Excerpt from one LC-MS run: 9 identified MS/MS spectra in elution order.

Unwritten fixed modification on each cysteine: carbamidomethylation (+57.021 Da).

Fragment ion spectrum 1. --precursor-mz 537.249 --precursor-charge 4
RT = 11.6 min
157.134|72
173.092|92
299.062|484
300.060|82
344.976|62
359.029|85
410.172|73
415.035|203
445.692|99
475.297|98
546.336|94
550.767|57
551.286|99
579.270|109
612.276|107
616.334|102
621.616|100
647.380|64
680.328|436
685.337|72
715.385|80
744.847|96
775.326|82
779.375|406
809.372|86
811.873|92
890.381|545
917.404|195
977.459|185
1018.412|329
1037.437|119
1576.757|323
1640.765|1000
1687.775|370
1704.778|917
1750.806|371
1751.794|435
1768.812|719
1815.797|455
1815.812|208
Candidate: IAEQSERYQDM(ox)VEEM(ox)KK [very likely, 90%]
Calculated monoisotopic mass: 2144.9718 Da
Cleavages seen: 6 of 16
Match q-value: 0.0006
Interpreted peaks: 1640.765 (y13-CH4SO), 1704.778 (y13), 1768.812 (y14-CH4SO), 1815.797 (y14-NH3), 680.328 (y5), 977.459 (b8), 616.334 (y5-CH4SO), 551.286 (y4), 744.847 (y11^2), 809.372 (y12^2), 157.134 (a2)

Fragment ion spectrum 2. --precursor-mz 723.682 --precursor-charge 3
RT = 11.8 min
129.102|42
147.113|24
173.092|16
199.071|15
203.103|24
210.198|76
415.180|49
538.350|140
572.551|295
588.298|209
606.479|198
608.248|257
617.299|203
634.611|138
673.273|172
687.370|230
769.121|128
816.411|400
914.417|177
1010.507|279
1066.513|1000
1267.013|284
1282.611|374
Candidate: KSEATAVEASEGGDNYDAKVK [very likely, 90%]
Calculated monoisotopic mass: 2168.0233 Da
Cleavages seen: 7 of 20
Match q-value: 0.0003
Interpreted peaks: 1066.513 (y10), 816.411 (b8), 1282.611 (y12), 687.370 (b7), 588.298 (b6), 129.102 (y1-H2O), 147.113 (y1), 173.092 (b3^2)

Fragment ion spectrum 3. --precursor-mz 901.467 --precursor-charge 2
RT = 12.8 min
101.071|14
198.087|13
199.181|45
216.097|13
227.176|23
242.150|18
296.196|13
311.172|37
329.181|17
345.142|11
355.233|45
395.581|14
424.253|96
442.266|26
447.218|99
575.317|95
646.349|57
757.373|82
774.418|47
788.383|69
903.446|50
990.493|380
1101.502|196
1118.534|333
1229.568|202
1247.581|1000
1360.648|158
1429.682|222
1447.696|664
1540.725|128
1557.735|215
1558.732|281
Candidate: ILQSIEQSEQAKGNEK [near certain, 99%]
Calculated monoisotopic mass: 1800.9218 Da
Cleavages seen: 11 of 15
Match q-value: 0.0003
Interpreted peaks: 1247.581 (y11), 1447.696 (y13), 990.493 (y9), 1118.534 (y10), 1558.732 (y14-NH3), 1429.682 (y13-H2O), 1557.735 (y14-H2O), 1229.568 (y11-H2O), 1101.502 (y10-NH3), 1360.648 (y12), 447.218 (y4), 424.253 (b4-H2O), 575.317 (y5), 757.373 (y7-NH3), 788.383 (y14^2), 646.349 (y6), 903.446 (y8), 774.418 (y7), 355.233 (b3), 199.181 (a2), 311.172 (internal LQS-H2O), 442.266 (b4), 227.176 (b2), 242.150 (internal LQ), 329.181 (internal LQS), 101.071 (imm(Q)), 216.097 (internal QS), 198.087 (internal QS-H2O), 345.142 (internal EQS)

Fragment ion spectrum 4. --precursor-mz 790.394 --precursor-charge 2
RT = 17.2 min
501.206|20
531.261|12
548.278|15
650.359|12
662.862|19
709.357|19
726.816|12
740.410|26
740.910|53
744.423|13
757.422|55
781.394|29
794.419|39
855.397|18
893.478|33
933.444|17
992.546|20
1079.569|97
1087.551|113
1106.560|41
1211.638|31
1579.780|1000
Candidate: GGRDDSVVFVAGSTGR [very likely, 90%]
Calculated monoisotopic mass: 1578.7750 Da
Cleavages seen: 6 of 15
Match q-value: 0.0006
Interpreted peaks: 1579.780 (prec), 1079.569 (y11), 794.419 (y8), 893.478 (y9), 781.394 (prec-H2O^2), 501.206 (b5), 992.546 (y10), 933.444 (b9), 548.278 (y6), 531.261 (y6-NH3)

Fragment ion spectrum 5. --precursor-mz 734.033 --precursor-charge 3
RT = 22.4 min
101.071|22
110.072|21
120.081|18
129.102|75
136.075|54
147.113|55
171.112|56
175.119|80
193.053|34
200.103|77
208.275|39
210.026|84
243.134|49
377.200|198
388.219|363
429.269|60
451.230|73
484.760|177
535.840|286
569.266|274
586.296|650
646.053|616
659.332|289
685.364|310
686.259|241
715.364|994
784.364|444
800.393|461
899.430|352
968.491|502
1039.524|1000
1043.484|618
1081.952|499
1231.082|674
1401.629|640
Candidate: AQFVHSGGLAAVQQM(ox)AEAPGSK [very likely, 90%]
Calculated monoisotopic mass: 2199.0743 Da
Cleavages seen: 7 of 21
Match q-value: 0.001
Interpreted peaks: 1039.524 (b11), 968.491 (b10), 800.393 (y17-H2O^2), 784.364 (b8), 388.219 (y4), 659.332 (y7), 484.760 (b10^2), 200.103 (b2), 129.102 (y1-H2O), 147.113 (y1), 101.071 (imm(Q)), 110.072 (imm(H)), 120.081 (imm(F))

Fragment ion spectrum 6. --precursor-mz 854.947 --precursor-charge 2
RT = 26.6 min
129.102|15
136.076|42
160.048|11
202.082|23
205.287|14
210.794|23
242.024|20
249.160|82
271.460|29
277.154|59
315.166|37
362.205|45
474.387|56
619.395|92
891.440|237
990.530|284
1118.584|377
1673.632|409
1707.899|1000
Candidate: YLSNLQVNNSTLTNK [very likely, 90%]
Calculated monoisotopic mass: 1707.8792 Da
Cleavages seen: 5 of 14
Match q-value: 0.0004
Interpreted peaks: 1118.584 (y10), 990.530 (y9), 891.440 (y8), 249.160 (a2), 277.154 (b2), 362.205 (y3), 136.076 (imm(Y)), 315.166 (internal LSN), 129.102 (y1-H2O)

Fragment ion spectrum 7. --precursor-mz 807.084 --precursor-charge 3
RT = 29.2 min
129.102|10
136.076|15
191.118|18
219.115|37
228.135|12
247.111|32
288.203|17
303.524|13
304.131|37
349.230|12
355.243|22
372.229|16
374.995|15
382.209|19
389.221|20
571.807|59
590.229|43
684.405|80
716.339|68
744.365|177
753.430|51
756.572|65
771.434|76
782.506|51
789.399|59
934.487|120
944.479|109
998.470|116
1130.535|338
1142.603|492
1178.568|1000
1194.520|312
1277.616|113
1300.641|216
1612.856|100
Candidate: RVVTIDSYEDVPENDEVALKK [very likely, 90%]
Calculated monoisotopic mass: 2418.2278 Da
Cleavages seen: 6 of 20
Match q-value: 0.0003
Interpreted peaks: 1178.568 (b10), 1142.603 (y10), 934.487 (b8), 1277.616 (b11), 684.405 (b6), 771.434 (b7), 571.807 (y10^2), 753.430 (b7-H2O), 355.243 (b3), 136.076 (imm(Y)), 129.102 (y1-H2O)

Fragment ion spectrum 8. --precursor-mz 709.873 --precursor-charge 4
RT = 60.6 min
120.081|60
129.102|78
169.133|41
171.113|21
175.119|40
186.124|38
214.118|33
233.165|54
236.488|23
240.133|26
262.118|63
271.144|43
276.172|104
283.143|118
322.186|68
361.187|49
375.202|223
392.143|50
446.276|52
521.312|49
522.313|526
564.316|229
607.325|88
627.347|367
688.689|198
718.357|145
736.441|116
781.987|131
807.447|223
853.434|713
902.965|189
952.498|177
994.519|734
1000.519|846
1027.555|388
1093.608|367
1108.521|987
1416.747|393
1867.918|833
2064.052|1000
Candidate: IFNVLGEPVDNM(ox)GNVKVEETLPIHR [very likely, 90%]
Calculated monoisotopic mass: 2835.4589 Da
Cleavages seen: 7 of 24
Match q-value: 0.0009
Interpreted peaks: 2064.052 (y18), 1867.918 (y16), 522.313 (y4), 627.347 (b6-NH3), 1093.608 (y9), 375.202 (b3), 688.689 (y18^3), 736.441 (y6), 262.118 (internal FN), 120.081 (imm(F)), 233.165 (a2), 361.187 (internal FNV), 175.119 (y1), 186.124 (internal NV-CO), 214.118 (internal NV), 171.113 (internal LG)

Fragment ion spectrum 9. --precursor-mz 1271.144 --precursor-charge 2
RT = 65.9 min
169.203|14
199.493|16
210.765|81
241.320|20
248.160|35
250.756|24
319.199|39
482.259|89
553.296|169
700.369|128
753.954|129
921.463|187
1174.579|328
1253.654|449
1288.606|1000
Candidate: GPIQNLDDHLANPTAVNAFAYATK [very likely, 90%]
Calculated monoisotopic mass: 2540.2660 Da
Cleavages seen: 7 of 23
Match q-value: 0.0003
Interpreted peaks: 1288.606 (b12), 1253.654 (y12), 1174.579 (b11), 921.463 (b18^2), 553.296 (y5), 700.369 (y6), 482.259 (y4), 319.199 (y3), 248.160 (y2)

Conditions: The specimen is from Chlamydomonas reinhardtii. Cells disrupted with glass beads; membrane-enriched pellet solubilized in SDS/Laemmli, stacked in NuPAGE gel, in-gel trypsin digestion; nanoLC-MS/MS on a C18 column with 120-min gradient, Q Exactive HF, label-free. Sample details: material: cells, membrane-enriched pellet; treatment: control (UV-B blocked); time: 16 h; medium: High Salt Medium. Proteolytic enzyme: trypsin. The experiment used Q Exactive HF as its mass spectrometer.